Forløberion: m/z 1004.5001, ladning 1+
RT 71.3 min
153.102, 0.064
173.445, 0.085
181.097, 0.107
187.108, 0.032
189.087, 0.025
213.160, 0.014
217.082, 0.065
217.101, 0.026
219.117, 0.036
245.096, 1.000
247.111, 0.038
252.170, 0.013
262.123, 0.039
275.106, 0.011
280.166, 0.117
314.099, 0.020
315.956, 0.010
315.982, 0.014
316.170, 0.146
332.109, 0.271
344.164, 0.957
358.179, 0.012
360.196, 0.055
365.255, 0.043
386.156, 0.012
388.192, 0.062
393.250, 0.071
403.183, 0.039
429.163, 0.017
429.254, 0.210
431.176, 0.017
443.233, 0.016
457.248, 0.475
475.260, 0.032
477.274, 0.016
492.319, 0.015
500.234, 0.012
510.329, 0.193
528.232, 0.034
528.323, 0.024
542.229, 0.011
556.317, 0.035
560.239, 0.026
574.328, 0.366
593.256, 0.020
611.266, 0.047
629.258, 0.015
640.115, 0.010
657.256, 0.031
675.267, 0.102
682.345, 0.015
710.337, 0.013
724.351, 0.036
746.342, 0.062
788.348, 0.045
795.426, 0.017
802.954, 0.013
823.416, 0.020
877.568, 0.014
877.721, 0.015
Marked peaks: y4 = 477.27 | y5 = 574.33 | b2 = 217.08 | b3 = 332.11 | b4 = 431.18 | b5 = 528.23 | b6 = 675.27 | y2-H2O = 213.16 | y5-CH4SO = 510.33 | b6-CH4SO = 611.27 | b6-H2O = 657.26 | b7-CH4SO = 710.34 | b8-CH4SO = 823.42 | a2 = 189.09 | a4 = 403.18 | a5 = 500.23
Sequences that fit:
#1 SEDVPM[+15.9949]VLV	0.99
PTMs: oxidation on M6
Precursor error: +3.2 ppm
Share of listed intensity explained: 24%
Bond coverage: 5 of 8
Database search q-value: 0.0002
Protein: GTPase KRas (KRAS, P01116)
Location: 106-114

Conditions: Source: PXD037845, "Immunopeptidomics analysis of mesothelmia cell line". Sample: Homo sapiens. No protease was added before measurement. Recorded on Orbitrap Fusion.